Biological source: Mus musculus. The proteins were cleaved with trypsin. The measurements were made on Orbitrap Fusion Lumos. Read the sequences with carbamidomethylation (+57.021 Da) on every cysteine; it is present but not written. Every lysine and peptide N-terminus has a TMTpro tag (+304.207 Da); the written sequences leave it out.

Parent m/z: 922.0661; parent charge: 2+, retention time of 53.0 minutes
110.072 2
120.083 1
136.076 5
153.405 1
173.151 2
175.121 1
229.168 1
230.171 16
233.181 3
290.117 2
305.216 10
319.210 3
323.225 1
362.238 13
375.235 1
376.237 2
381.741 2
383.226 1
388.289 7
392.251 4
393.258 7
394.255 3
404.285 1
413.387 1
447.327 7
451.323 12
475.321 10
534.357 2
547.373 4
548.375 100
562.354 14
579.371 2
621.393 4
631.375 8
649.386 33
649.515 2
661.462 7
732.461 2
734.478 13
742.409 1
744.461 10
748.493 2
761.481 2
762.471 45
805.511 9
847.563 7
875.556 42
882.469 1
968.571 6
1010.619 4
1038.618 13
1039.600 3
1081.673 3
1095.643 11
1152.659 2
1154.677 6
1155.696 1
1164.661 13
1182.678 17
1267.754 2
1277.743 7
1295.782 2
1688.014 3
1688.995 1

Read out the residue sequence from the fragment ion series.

The neutral mass is 1842.118 Da for the 2+ precursor at m/z 922.0661.

y-ion ladder, read starting at the C-terminus, from H2O plus a proton (19.018):
y1 451.323: +432.305 = K(+304.21)
y2 548.375: +97.052 = P
y3 661.462: +113.087 = L/I
y4 748.493: +87.031 = S
y5 805.511: +57.018 = G
y6 968.571: +163.060 = Y
y7 1081.673: +113.102 = L/I
Step from the last y ion to MH+: 761.45 = an unassigned stretch

b series, read from the N-terminus, beginning at a proton (1.007):
b1 362.238: +361.231 = G with the terminal +304.21
b2 475.321: +113.083 = L/I
b3 562.354: +87.033 = S
b4 649.386: +87.032 = S
b5 762.471: +113.085 = L/I
b6 875.556: +113.085 = L/I
b7 1038.618: +163.062 = Y
b8 1095.643: +57.025 = G
b9 1182.678: +87.035 = S
End of the b ladder to MH+ - H2O: 642.44 = an unassigned stretch

Record: peptide GLSSLLYGSIPK, matched; mass 1842.111 Da, calculated. Caveat: nothing in these steps tells L from I.

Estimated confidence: confident, 99%
Fragment assignments: immonium Y 136.08 | cleaved tag 305.22 | b1 362.24 | a2 447.33 | y1 451.32 | b2 475.32 | a3 534.36 | y2 548.38 | b3 562.35 | a4 621.39 | b4-H2O 631.38 | b4 649.39 | y3 661.46 | a5 734.48 | b5-H2O 744.46 | y4 748.49 | b5 762.47 | y5 805.51 | a6 847.56 | b6 875.56 | y6 968.57 | a7 1010.62 | b7 1038.62 | y7 1081.67 | b8 1095.64 | a9 1154.68 | b9-H2O 1164.66 | b9 1182.68 | b10-H2O 1277.74